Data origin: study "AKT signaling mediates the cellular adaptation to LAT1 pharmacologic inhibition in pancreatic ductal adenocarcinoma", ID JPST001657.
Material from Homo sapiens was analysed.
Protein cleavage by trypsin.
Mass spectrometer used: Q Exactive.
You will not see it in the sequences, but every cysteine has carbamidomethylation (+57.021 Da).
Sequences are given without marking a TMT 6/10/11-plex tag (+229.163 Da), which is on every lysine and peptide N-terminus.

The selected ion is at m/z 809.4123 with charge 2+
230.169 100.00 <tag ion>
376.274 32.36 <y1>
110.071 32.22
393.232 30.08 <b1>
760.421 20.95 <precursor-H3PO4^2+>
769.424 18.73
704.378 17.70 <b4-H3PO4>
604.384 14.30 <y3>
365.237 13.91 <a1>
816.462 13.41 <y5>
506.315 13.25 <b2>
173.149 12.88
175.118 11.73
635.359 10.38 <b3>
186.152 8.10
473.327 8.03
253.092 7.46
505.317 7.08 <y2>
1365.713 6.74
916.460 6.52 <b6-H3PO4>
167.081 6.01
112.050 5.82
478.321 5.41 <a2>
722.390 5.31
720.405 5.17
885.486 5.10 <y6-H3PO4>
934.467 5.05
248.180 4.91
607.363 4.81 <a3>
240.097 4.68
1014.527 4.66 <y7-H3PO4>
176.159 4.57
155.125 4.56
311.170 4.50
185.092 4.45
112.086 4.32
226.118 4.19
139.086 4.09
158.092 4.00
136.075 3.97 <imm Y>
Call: YIES[Phospho]PDVEK 99%
Matched intensity: 63%; Bond coverage: 7 of 8; Protein: Transcription initiation factor TFIID subunit 7 (TAF7, Q15545); Position in protein: 156-164